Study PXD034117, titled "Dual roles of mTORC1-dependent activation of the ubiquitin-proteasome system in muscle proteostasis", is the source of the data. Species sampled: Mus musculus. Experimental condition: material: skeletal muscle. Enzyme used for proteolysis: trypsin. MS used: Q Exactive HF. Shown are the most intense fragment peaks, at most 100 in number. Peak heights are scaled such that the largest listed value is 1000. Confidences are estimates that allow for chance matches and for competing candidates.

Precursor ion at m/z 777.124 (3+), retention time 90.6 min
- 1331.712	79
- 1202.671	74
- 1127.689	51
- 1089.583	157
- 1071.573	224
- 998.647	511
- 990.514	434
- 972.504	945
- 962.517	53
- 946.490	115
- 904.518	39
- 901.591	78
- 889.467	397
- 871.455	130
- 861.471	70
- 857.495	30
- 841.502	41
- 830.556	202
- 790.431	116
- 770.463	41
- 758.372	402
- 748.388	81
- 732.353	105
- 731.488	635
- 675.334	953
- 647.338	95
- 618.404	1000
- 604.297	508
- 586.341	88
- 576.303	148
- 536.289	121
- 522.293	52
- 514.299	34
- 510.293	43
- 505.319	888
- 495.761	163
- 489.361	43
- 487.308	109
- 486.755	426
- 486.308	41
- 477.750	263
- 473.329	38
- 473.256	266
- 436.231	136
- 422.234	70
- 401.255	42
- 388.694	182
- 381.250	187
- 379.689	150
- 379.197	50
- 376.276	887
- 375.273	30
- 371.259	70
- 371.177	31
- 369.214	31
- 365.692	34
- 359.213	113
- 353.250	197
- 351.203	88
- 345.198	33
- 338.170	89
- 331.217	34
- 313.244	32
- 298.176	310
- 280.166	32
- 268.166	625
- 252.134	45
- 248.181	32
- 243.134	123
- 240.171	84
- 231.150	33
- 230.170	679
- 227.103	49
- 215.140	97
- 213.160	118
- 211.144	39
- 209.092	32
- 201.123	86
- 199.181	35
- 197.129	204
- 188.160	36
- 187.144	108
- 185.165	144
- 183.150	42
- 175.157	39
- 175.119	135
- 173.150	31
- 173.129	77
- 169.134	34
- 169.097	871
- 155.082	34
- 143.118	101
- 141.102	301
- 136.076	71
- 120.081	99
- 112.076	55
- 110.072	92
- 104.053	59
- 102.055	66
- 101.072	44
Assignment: [+229.1629]-ENMATLTVLEPAVIIEK[+229.1629]
Confidence: 99%
Modified residues: a TMT 6/10/11-plex tag on the N-terminus and a TMT 6/10/11-plex tag on K17
Chemical formula: C99[13C]8H183N21[15N]2O31S
Monoisotopic mass: 2328.3380 Da
Share of listed intensity explained: 74%
Source protein: Titin (Ttn, A2ASS6)
Protein positions: 6581-6597
Taxon: Mus musculus
Observed mass: 2328.350 Da
Residues whose order the peaks leave open: T5-L6
Peak labels: immonium E 102.06, immonium M 104.05, internal-PA-CO 141.10, internal-PA 169.10, internal-TV-CO 173.13, internal-VL-CO 185.17, internal-TL-CO 187.14, internal-TL-H2O 197.13, internal-TV 201.12, internal-EP-H2O 209.09, internal-VL 213.16, internal-TL 215.14, internal-EP 227.10, tag ion 230.17, internal-LE 243.13, internal-PAV 268.17, a1 331.22, b1 359.21, y1 376.28, internal-PAVI 381.25, b2 473.26, y2-H2O 487.31, y2 505.32, a3 576.30, b3 604.30, y3 618.40, a4 647.34, b4 675.33, y4 731.49, b5-H2O 758.37, y5 830.56, a6 861.47, b6-H2O 871.46, b6 889.47, y6 901.59, a7 962.52, b7-H2O 972.50, b7 990.51, y7 998.65, b8-H2O 1071.57, b8 1089.58, y8 1127.69, b9 1202.67, b10 1331.71